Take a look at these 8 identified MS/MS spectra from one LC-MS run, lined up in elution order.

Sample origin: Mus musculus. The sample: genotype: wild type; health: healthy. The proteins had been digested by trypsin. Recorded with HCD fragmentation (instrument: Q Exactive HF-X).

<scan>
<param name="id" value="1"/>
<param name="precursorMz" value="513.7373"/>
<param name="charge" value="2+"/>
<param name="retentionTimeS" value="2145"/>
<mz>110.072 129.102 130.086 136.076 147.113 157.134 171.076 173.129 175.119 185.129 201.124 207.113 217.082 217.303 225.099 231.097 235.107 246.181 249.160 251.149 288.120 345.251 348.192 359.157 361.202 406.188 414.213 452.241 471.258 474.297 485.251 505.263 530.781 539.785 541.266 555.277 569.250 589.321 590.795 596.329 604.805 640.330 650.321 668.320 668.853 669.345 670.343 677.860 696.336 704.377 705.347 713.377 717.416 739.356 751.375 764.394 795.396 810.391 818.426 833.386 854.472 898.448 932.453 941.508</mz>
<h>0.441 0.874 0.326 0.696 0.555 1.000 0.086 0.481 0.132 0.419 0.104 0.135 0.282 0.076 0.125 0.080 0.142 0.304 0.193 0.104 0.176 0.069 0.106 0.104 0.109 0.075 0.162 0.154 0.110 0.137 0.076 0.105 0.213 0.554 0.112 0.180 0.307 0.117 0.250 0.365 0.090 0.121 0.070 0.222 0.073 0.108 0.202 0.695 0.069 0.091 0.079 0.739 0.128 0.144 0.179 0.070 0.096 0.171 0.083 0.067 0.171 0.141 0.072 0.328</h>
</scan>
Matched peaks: [(175.119, "y1+"), (406.188, "y3+"), (569.250, "y4+"), (668.320, "y5+"), (739.356, "y6+"), (810.391, "y7+"), (217.082, "b2+"), (288.120, "b3+"), (359.157, "b4+"), (136.076, "Y immonium")]
Assignment: TDAAVYAC(cam)R
Estimated confidence: 0.99
Probable second peptide in the scan: LAYLHSHKDEVVK [z=3] - y1+ 147.113, b2+ 185.129, y2+ 246.181, y3+ 345.251, b3+ 348.192, y5+ 589.321, y6+ 717.416, y7+ 854.472, y8+ 941.508

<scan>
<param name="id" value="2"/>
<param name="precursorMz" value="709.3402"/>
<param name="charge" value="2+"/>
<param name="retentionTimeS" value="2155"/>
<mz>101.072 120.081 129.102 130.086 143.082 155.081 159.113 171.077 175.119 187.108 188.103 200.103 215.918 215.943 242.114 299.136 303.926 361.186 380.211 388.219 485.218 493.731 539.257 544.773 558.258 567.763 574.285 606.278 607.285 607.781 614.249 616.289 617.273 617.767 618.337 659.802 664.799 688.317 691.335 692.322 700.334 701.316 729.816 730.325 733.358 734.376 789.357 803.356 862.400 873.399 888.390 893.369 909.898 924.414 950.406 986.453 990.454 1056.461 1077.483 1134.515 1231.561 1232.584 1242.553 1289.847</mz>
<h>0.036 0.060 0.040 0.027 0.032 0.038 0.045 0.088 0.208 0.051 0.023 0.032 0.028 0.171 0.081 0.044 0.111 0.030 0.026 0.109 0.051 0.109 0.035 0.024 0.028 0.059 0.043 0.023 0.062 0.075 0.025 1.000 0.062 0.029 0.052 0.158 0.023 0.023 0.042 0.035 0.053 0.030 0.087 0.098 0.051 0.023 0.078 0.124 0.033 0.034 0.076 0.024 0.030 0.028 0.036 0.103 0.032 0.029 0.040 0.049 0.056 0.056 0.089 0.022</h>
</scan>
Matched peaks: [(175.119, "y1+"), (618.337, "y4+"), (733.358, "y5+"), (862.400, "y6+"), (990.454, "y7+"), (1077.483, "y8+"), (539.257, "y8++"), (1134.515, "y9+"), (567.763, "y9++"), (1231.561, "y10+"), (616.289, "y10++"), (659.802, "y11++"), (187.108, "b2+"), (607.285, "y10-H2O++"), (607.781, "y10-NH3++"), (159.113, "a2+"), (700.334, "p-H2O++"), (155.081, "internal-PG"), (242.114, "internal-SPG"), (101.072, "Q immonium")]
Assignment: VSPGSQEDWKER
Estimated confidence: 0.99

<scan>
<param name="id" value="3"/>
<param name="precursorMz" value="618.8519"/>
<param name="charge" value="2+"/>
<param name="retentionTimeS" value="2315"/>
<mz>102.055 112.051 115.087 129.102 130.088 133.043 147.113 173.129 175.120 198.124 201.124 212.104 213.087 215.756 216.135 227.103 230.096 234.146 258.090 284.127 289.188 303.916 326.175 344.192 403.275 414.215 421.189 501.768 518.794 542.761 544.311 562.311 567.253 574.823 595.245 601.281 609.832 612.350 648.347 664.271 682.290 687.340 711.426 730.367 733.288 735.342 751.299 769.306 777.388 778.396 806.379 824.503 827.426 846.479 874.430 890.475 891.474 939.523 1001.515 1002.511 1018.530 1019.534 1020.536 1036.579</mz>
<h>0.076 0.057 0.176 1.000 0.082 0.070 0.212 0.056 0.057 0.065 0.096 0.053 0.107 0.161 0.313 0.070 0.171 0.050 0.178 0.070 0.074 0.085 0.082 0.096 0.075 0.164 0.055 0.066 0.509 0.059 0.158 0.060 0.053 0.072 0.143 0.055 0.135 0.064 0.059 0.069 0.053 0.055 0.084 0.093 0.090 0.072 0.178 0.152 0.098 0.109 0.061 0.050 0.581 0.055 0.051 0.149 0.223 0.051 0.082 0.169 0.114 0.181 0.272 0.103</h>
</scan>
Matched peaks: [(147.113, "y1+"), (612.350, "y5+"), (711.426, "y6+"), (824.503, "y7+"), (939.523, "y8+"), (1036.579, "y9+"), (518.794, "y9++"), (562.311, "y10++"), (201.124, "b2+"), (129.102, "y1-H2O+"), (130.088, "y1-NH3+"), (173.129, "a2+"), (102.055, "E immonium")]
Assignment: LSPDIVAEHKK
Estimated confidence: 0.99

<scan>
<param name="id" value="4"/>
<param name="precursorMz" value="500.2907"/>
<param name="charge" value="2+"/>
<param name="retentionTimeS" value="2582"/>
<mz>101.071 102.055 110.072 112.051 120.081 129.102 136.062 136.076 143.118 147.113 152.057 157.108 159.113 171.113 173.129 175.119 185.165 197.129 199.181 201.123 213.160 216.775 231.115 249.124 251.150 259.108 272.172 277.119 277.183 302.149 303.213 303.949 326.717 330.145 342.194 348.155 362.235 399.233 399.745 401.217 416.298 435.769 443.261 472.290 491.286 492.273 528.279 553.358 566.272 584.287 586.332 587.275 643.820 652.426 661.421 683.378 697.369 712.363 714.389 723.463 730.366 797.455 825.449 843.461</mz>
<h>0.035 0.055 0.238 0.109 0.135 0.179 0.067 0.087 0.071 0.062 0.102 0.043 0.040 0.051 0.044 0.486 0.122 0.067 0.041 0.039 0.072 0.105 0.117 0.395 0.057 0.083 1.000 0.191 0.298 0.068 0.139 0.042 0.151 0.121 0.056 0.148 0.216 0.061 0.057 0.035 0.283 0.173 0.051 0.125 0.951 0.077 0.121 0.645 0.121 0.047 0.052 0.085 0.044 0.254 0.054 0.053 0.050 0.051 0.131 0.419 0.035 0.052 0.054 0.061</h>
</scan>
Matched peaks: [(175.119, "y1+"), (303.213, "y2+"), (416.298, "y3+"), (553.358, "y4+"), (277.183, "y4++"), (652.426, "y5+"), (326.717, "y5++"), (723.463, "y6+"), (362.235, "y6++"), (435.769, "y7++"), (277.119, "b2+"), (348.155, "b3+"), (584.287, "b5+"), (697.369, "b6+"), (157.108, "y1-H2O+"), (259.108, "b2-H2O+"), (330.145, "b3-H2O+"), (566.272, "b5-H2O+"), (102.055, "a1+"), (249.124, "a2+"), (491.286, "p-H2O++"), (143.118, "internal-AV-CO"), (171.113, "internal-AV"), (251.150, "internal-HL"), (110.072, "H immonium"), (120.081, "F immonium")]
Assignment: EFAVHLKR
Estimated confidence: 0.99
Probable second peptide in the scan: RLEEPSLR [z=2] - b3+ 399.233, y4+ 472.290, b4+ 528.279, b6+ 712.363, b7+ 825.449, y7+ 843.461

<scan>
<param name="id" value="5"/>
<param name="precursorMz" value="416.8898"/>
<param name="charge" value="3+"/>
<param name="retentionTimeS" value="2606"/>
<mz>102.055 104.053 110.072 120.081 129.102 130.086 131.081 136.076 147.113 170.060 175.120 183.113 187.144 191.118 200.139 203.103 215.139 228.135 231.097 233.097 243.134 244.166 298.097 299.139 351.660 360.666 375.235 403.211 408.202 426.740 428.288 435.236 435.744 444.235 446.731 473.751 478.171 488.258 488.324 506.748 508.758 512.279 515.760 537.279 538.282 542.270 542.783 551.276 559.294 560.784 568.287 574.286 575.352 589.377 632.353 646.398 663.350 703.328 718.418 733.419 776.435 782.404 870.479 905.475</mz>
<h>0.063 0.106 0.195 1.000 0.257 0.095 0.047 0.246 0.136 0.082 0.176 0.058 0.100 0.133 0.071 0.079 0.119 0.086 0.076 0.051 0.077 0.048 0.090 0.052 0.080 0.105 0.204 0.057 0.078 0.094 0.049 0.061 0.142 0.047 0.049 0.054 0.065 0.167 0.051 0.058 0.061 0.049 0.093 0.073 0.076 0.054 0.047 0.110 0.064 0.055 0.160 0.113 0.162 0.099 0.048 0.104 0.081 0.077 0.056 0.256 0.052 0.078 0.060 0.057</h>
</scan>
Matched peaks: [(147.113, "y1+"), (663.350, "y5+"), (776.435, "y6+"), (905.475, "y7+"), (568.287, "y9++"), (215.139, "b2+"), (129.102, "y1-H2O+"), (130.086, "y1-NH3+"), (444.235, "y7-H2O++"), (508.758, "y8-H2O++"), (187.144, "a2+"), (102.055, "E immonium"), (104.053, "M immonium")]
Assignment: LTEELKEQMK
Estimated confidence: 0.90
Probable second peptide in the scan: FAC(cam)HSASLTVR [z=3] - y1+ 175.120, y3+ 375.235, y5+ 575.352, y7+ 733.419, y8+ 870.479

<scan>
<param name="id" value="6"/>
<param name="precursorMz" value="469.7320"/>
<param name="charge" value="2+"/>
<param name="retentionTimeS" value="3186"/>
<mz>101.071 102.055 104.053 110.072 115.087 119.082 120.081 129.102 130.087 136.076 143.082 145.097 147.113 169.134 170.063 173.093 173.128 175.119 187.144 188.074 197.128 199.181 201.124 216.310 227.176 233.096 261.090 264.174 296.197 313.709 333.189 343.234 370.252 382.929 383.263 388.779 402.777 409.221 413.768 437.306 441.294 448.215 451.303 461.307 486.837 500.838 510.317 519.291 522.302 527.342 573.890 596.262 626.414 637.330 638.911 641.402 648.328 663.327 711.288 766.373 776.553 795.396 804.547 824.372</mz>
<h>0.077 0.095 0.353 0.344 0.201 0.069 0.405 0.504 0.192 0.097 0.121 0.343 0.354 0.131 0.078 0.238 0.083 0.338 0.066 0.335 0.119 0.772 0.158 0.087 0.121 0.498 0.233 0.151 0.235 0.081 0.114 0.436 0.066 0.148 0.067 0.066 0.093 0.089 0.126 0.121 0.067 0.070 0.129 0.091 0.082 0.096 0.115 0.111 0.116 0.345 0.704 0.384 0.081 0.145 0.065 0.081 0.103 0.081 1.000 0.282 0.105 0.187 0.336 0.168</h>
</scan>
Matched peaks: [(175.119, "y1+"), (409.221, "y3+"), (522.302, "y4+"), (637.330, "y5+"), (766.373, "y6+"), (173.093, "b2+"), (145.097, "a2+"), (102.055, "E immonium"), (120.081, "F immonium")]
Assignment: TAEDLSFR
Estimated confidence: 0.90

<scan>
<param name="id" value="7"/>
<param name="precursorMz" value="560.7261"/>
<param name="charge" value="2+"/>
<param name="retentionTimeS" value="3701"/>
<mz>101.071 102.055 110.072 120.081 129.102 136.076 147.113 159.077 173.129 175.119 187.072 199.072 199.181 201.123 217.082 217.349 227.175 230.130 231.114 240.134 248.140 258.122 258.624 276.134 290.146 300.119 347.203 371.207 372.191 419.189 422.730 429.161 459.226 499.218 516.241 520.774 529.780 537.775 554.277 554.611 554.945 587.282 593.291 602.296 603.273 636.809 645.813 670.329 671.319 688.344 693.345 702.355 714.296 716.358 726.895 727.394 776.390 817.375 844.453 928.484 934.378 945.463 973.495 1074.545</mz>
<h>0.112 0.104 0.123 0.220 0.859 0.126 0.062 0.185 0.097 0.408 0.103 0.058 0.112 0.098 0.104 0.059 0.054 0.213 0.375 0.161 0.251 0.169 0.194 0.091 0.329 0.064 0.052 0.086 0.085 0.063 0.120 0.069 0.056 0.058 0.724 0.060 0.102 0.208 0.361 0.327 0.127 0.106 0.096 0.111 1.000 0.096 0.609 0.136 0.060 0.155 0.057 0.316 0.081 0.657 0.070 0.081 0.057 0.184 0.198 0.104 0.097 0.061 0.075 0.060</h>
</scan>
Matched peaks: [(147.113, "y1+"), (714.296, "y5+"), (934.378, "y7+"), (187.072, "b2+"), (129.102, "y1-H2O+"), (159.077, "a2+"), (102.055, "E immonium"), (120.081, "F immonium"), (136.076, "Y immonium")]
Assignment: DAGYC(cam)MEFK
Estimated confidence: 0.90
Probable second peptide in the scan: QFLSETEKLSPEDR [z=3] - y1+ 175.119, b2+ 276.134, y2+ 290.146, y3+ 419.189, y4+ 516.241, y5+ 603.273, y6+ 716.358, y7+ 844.453, y8+ 973.495, y9+ 1074.545

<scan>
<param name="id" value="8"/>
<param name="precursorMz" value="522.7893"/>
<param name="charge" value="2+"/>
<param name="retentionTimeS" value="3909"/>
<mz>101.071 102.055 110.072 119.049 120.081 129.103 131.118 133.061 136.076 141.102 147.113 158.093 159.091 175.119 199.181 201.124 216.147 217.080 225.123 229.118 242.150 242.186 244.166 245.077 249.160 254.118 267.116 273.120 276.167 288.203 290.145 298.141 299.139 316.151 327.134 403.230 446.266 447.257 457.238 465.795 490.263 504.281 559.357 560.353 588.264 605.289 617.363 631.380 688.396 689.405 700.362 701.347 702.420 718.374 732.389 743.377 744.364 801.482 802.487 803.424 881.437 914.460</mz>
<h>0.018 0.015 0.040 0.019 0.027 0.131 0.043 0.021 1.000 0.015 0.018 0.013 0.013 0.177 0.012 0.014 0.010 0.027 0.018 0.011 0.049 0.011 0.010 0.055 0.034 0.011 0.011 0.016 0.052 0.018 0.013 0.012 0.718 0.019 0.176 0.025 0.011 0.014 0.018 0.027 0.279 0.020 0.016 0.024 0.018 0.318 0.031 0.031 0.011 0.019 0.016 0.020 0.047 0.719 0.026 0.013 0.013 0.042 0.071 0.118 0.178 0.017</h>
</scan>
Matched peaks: [(175.119, "y1+"), (288.203, "y2+"), (504.281, "y4+"), (617.363, "y5+"), (732.389, "y6+"), (803.424, "y7+"), (242.150, "b2+"), (158.093, "y1-NH3+"), (914.460, "y8-NH3+"), (457.238, "y8-H2O++"), (225.123, "b2-NH3+"), (101.071, "Q immonium"), (102.055, "E immonium")]
Assignment: LQADLSELR
Estimated confidence: 0.90